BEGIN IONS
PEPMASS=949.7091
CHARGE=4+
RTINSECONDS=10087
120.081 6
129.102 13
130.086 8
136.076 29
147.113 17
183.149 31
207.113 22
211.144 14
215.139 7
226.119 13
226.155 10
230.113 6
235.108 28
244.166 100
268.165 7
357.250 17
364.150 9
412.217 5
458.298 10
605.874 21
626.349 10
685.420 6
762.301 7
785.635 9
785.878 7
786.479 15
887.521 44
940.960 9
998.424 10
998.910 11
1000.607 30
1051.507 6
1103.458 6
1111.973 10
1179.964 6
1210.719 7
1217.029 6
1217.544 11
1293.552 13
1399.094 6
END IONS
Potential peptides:
- AYEPQGGSGYDYSYAGGRGSYGDLGGPIITTQVTIPK, 90%
Error: +0.2 ppm
Stretches of unproven order: A1-Y2, P4-G26, P27-I28, Q32-V33
What each peak is: 244.166 y2+, 887.521 y8+, 183.149 internal PI-CO, 1000.607 y9+, 136.076 Y immonium, 235.108 b2+, 207.113 a2+, 605.874 y11++, 147.113 y1+, 357.250 y3+, 786.479 y7+, 211.144 internal PI, 129.102 y1-H2O+, 1293.552 b26++, 226.119 internal PQ, 226.155 y2-H2O+, 458.298 y4+, 364.150 b3+, 130.086 y1-NH3+, 215.139 internal IT, 268.165 internal GPI, 230.113 internal TQ, 685.420 y6+

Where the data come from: Sampled organism(s): Homo sapiens. The sample: material: colorectal tissue, microdissected cells (FFPE); clinical group: adenoma. Fragmentation technique: HCD.